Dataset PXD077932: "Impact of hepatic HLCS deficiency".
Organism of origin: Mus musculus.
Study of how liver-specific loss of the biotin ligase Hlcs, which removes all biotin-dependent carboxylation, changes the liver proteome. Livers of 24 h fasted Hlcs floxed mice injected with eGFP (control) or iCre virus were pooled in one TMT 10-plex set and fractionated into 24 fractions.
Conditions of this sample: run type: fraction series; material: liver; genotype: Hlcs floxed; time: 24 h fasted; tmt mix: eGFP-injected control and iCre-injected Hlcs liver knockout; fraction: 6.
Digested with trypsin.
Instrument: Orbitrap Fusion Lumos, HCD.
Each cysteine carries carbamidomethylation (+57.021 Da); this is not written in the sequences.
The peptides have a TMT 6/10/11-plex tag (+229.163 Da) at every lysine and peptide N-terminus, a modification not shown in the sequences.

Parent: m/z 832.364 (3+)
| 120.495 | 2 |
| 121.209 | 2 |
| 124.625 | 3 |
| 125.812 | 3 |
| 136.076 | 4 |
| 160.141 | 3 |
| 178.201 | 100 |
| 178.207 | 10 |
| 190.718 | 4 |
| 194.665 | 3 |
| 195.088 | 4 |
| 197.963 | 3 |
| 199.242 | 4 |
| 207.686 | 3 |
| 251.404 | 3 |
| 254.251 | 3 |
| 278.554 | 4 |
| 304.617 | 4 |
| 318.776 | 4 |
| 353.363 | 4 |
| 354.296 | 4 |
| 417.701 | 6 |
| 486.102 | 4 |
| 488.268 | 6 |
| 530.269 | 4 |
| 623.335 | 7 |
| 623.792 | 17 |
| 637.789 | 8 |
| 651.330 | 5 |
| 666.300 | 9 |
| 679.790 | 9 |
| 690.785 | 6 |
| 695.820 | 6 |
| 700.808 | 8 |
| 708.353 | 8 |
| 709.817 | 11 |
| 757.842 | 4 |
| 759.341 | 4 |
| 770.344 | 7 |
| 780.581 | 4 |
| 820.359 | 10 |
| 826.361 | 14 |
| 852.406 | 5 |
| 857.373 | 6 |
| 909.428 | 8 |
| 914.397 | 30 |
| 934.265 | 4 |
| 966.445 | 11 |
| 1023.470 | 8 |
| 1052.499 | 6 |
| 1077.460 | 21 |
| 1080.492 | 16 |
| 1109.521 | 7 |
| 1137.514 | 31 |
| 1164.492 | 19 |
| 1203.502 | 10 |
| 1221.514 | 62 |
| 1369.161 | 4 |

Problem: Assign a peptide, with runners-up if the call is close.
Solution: GGGSYGSGGGGGGHGSYGSGSSSGGYR
How sure: high, 99%

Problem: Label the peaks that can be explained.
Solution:
m/z 1221.51: y13
m/z 1137.51: b13
m/z 914.40: y10
m/z 1077.46: y11
m/z 1164.49: y12
m/z 1080.49: b12
m/z 826.36: precursor-H2O+++
m/z 709.82: b16++
m/z 966.45: b10
m/z 1203.50: y13-H2O
m/z 666.30: b15++
m/z 679.79: y14++
m/z 1023.47: b11
m/z 637.79: b14++
m/z 700.81: b16-H2O++
m/z 909.43: b9
m/z 708.35: b6
m/z 770.34: y8
m/z 1109.52: a13
m/z 623.34: a5
m/z 1052.50: a12
m/z 488.27: b4
m/z 857.37: y9
m/z 852.41: b8
m/z 651.33: b5
m/z 136.08: imm(Y)
m/z 195.09: GH internal

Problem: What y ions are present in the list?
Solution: y8, y9, y10, y11, y12, y13 and y14.